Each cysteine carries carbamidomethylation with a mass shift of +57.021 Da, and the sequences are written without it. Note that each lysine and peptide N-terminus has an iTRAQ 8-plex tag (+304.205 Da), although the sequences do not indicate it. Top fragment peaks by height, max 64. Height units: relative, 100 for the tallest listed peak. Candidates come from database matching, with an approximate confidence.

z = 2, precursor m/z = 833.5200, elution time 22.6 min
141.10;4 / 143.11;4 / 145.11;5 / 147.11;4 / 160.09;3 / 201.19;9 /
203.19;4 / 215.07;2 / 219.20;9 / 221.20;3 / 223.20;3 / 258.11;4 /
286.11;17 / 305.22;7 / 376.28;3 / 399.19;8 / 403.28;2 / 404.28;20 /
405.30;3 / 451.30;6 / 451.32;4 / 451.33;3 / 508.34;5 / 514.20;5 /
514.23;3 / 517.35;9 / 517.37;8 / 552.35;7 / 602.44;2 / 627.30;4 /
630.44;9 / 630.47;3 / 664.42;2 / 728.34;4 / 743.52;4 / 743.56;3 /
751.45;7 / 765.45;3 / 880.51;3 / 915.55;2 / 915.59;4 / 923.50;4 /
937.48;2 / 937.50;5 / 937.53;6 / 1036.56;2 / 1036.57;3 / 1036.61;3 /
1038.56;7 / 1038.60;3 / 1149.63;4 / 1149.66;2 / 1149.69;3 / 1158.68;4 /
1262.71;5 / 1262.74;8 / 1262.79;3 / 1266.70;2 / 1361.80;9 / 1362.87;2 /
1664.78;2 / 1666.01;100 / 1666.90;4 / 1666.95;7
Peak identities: a1 376.28; b1 404.28; y1 451.32; y2 508.34; b2 517.37; a3 602.44; b3 630.44; y4 664.42; b4 743.52; y5 751.45; b6 915.59; y7 923.50; y8 1036.61; y9 1149.69; b9 1158.68; y10 1262.74
Putative peptide: VIILGDSGVGK
Chance of being right: 0.65
Also possible: VILLGDSGVGK (0.30)
The sequence fits with Ile and with Leu.
Precursor neutral mass: 1665.025 Da

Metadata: The analysed material came from Arachis hypogaea. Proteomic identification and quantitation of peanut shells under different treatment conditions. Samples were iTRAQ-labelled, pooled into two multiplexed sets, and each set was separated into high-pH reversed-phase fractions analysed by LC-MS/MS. Sample details: run type: fraction series; material: shell; extract: high-pH reversed-phase peptide fraction; itraq channels: mixed treatment conditions. Digestion of the proteins employed trypsin. Spectra were acquired on TripleTOF 5600.